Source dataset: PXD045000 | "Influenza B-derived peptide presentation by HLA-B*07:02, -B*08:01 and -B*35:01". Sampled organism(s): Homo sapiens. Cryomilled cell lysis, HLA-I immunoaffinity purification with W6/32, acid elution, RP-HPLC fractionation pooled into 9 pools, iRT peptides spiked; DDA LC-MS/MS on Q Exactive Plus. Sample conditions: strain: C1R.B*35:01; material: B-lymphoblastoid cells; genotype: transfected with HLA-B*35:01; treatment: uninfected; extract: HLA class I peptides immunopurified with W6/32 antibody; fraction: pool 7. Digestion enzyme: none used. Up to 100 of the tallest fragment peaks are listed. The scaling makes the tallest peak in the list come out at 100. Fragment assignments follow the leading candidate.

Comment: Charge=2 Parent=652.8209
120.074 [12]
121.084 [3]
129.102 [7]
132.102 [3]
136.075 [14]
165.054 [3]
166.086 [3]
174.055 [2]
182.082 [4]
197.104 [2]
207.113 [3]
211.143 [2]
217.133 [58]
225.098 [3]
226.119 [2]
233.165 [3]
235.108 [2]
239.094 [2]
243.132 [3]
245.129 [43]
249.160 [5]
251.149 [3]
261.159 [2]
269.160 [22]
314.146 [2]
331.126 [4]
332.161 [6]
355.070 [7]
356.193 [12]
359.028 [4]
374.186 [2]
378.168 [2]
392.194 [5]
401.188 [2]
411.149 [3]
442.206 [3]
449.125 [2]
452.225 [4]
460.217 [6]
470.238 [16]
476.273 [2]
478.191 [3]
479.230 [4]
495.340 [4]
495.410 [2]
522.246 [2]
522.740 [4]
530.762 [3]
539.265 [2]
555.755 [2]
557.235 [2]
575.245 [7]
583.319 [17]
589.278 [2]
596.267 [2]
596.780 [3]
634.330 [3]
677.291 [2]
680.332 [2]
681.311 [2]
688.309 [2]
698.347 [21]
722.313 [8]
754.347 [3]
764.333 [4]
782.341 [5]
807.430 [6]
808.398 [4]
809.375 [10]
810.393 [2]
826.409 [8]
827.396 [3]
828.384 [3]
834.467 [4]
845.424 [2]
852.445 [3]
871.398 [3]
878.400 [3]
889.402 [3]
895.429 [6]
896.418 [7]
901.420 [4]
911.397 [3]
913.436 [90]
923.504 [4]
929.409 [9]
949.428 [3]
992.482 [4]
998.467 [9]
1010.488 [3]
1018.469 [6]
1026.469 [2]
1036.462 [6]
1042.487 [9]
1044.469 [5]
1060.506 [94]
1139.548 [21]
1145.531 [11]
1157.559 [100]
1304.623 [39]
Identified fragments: y1 132.102, y2 269.160, y3 356.193, y4 470.238, y5 583.319, y6 698.347, y7 826.409, y8 913.436, y9 1060.506, y9++ 530.762, y10 1157.559, b2 245.129, b3 392.194, b4 479.230, b6 722.313, b9 1036.462, y2-H2O 251.149, y4-H2O 452.225, y6-H2O 680.332, y7-H2O 808.398, y7-NH3 809.375, y8-H2O 895.429, y8-NH3 896.418, y9-H2O 1042.487, y9-NH3++ 522.246, y10-H2O 1139.548, b3-H2O 374.186, b5-H2O 589.278, b9-H2O 1018.469, a2 217.133, p 1304.623, int(SH-CO) 197.104, int(FS-CO) 207.113, int(SH) 225.098, int(FS) 235.108, int(SQD) 331.126, int(PFS) 332.161, int(PFSQ) 460.217, int(FSQD) 478.191, int(PFSQD) 575.245
Best hit: FPFSQDINSHL (very high)
PTMs: none; Formula: C60H85N15O18; Calculated monoisotopic mass: 1303.6197 Da; Bond coverage: 10 of 10; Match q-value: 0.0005; Source protein: Protein ARMCX6 (ARMCX6, Q7L4S7); Protein positions: 147-157; Residues whose order the peaks leave open: none